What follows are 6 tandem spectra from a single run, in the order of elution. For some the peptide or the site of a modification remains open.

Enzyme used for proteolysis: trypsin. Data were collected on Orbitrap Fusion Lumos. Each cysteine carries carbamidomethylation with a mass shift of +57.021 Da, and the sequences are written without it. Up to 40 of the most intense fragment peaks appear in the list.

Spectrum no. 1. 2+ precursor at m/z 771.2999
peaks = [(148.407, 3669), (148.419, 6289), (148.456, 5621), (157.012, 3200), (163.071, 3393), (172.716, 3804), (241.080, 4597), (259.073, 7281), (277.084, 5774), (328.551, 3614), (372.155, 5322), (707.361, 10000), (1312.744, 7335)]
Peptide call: EM[+15.9949]LEQSGSNEEEGS
P(correct): 60%
Neutral mass: 1540.585 Da
Peak labels: 163.071 y2, 259.073 b2-H2O, 277.084 b2, 372.155 b3-H2O

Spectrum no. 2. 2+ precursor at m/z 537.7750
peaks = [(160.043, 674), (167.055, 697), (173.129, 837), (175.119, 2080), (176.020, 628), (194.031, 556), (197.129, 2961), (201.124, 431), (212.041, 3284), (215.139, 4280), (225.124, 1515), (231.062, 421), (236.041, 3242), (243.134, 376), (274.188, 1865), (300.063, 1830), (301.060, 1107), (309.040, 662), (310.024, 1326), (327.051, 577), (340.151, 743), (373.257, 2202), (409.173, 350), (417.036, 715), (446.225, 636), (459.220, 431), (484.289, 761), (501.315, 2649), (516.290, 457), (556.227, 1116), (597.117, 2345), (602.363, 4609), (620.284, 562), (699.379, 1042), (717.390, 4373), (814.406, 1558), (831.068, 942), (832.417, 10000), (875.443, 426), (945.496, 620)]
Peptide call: ELDDTQVVR
P(correct): 99%
Monoisotopic mass: 1073.5353 Da
Share of listed intensity explained: 61%
Neutral mass: 1073.535 Da
Peak labels: 175.119 y1, 215.139 a2, 225.124 b2-H2O, 231.062 internal-DD, 243.134 b2, 274.188 y2, 340.151 b3-H2O, 373.257 y3, 484.289 y4-NH3, 501.315 y4, 556.227 b5-H2O, 602.363 y5, 699.379 y6-H2O, 717.390 y6, 814.406 y7-H2O, 832.417 y7, 945.496 y8

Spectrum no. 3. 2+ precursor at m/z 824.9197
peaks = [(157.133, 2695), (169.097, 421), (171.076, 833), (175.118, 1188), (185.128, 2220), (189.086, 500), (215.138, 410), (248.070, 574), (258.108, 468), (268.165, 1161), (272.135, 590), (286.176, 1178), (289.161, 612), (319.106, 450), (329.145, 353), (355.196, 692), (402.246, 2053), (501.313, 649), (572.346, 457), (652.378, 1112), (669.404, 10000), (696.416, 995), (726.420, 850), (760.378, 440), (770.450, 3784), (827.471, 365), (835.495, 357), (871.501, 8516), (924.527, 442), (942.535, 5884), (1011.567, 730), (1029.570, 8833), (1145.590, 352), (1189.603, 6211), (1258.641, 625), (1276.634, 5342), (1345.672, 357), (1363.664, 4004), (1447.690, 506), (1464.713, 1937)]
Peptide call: AITSSCSATTPAVLNR
P(correct): 99%
Monoisotopic mass: 1647.8250 Da
Share of listed intensity explained: 93%
Neutral mass: 1647.825 Da
Peak labels: 157.133 a2, 169.097 internal-PA, 171.076 internal-TS-H2O, 175.118 y1, 185.128 b2, 189.086 internal-TS, 215.138 internal-IT, 248.070 internal-SC, 268.165 b3-H2O, 272.135 y2-NH3, 286.176 b3, 289.161 y2, 319.106 internal-CSA, 355.196 b4-H2O, 402.246 y3, 501.313 y4, 572.346 y5, 652.378 y6-NH3, 669.404 y6, 770.450 y7, 871.501 y8, 924.527 y9-H2O, 942.535 y9, 1011.567 y10-H2O, 1029.570 y10, 1189.603 y11, 1276.634 y12, 1363.664 y13, 1447.690 y14-NH3, 1464.713 y14

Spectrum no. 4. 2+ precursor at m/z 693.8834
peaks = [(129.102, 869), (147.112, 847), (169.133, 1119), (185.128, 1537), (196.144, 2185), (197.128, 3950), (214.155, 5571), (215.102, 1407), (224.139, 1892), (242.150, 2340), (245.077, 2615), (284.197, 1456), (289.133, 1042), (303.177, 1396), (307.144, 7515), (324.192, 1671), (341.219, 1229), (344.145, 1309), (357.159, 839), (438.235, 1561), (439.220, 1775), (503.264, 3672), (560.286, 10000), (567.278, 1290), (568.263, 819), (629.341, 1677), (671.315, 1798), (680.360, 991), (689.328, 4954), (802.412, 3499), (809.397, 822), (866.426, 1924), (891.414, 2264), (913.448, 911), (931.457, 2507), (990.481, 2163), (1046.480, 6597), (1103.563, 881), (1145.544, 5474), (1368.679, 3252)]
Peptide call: IAVIVGTVTDDQR
P(correct): 90%
Monoisotopic mass: 1385.7514 Da
Share of listed intensity explained: 10%
Neutral mass: 1385.752 Da
Peak labels: 185.128 b2, 284.197 b3, 303.177 y2, 891.414 y8, 990.481 y9, 1103.563 y10
Probable co-eluting peptide: QLVDEIEGPVCK/2 at m/z 693.85, with 147.112 y1, 242.150 b2, 307.144 y2, 341.219 b3, 503.264 y4, 560.286 y5, 689.328 y6, 802.412 y7, 931.457 y8, 1046.480 y9, 1145.544 y10

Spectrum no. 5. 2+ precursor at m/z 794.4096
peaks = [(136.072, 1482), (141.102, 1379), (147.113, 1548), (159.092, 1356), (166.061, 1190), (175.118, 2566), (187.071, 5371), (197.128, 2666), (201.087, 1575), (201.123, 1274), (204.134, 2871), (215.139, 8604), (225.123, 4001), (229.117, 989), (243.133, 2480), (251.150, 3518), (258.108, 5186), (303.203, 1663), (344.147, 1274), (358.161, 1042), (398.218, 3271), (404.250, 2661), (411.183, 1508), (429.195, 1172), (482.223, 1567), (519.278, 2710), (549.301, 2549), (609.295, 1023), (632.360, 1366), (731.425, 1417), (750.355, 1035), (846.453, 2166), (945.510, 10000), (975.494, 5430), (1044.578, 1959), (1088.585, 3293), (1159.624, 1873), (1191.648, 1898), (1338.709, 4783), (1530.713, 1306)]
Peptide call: ELGEALEDVLDTVGK
P(correct): 99%
Monoisotopic mass: 1586.8039 Da
Share of listed intensity explained: 60%
Neutral mass: 1586.805 Da
Peak labels: 147.113 y1, 187.071 internal-GE, 201.087 internal-EA, 201.123 internal-TV, 204.134 y2, 215.139 a2, 225.123 b2-H2O, 229.117 internal-LD, 243.133 b2, 258.108 internal-GEA, 303.203 y3, 344.147 internal-EDV, 358.161 internal-LED, 404.250 y4, 411.183 b4-H2O, 429.195 b4, 482.223 b5-H2O, 519.278 y5, 632.360 y6, 731.425 y7, 846.453 y8, 975.494 y9, 1088.585 y10, 1159.624 y11

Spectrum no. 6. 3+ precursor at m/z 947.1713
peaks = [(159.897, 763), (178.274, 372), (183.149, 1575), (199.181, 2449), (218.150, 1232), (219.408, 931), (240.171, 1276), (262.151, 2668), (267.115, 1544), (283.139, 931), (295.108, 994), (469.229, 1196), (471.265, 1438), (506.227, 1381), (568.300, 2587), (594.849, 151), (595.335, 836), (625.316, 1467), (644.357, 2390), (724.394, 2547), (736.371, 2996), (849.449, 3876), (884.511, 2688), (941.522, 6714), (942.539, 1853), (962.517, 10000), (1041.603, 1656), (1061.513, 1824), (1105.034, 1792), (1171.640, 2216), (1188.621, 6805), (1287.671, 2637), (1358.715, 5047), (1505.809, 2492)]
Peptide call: ILAGELDHLPEVAFYMVGPIEEVVAK
P(correct): 90%
Monoisotopic mass: 2838.4878 Da
Share of listed intensity explained: 69%
Neutral mass: 2838.492 Da
Peak labels: 199.181 a2, 218.150 y2, 267.115 internal-YM-CO, 295.108 internal-YM, 469.229 internal-PIEE, 471.265 y9 2+, 568.300 internal-PIEEV, 644.357 b12 2+, 849.449 b8, 884.511 y8, 941.522 y9, 962.517 b9, 1171.640 y11, 1188.621 b11, 1287.671 b12, 1358.715 b13, 1505.809 b14